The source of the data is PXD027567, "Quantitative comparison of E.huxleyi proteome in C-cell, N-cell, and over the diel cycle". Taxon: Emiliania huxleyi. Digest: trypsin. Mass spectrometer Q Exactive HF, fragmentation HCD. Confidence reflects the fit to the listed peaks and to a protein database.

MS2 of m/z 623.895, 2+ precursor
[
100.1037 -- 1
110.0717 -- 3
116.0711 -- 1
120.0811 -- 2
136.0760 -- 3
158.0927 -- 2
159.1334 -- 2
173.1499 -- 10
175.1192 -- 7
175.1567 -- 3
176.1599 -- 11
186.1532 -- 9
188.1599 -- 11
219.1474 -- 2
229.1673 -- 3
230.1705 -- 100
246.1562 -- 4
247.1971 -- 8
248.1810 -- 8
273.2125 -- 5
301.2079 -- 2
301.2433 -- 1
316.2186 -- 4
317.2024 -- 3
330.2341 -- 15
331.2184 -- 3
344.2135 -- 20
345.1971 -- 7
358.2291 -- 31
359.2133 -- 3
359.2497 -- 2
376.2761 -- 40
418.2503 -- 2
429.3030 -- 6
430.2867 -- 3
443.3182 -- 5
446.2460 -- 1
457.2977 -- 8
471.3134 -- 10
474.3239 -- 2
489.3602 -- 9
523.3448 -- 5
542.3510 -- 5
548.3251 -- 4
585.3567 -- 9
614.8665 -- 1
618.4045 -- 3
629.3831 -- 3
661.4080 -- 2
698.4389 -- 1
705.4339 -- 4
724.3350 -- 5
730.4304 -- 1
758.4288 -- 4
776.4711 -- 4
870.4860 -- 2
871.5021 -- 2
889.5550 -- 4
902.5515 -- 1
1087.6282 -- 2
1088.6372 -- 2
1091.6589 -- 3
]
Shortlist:
- [TMT6plex]-QIASELK[TMT6plex]: confident, 99%
Mods: a TMT 6/10/11-plex tag on the N-terminus and a TMT 6/10/11-plex tag on K7
Calculated monoisotopic mass: 1245.7698 Da
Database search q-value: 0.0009
Order taken from the database: none
Peak assignments:
mz,ion
230.1705,cleaved tag
330.2341,a1
344.2135,y4-H2O++
358.2291,b1
359.2497,y1-NH3
376.2761,y1
443.3182,a2
471.3134,b2
489.3602,y2
542.3510,b3
618.4045,y3
629.3831,b4
705.4339,y4
730.4304,a5
758.4288,b5
776.4711,y5
871.5021,b6
889.5550,y6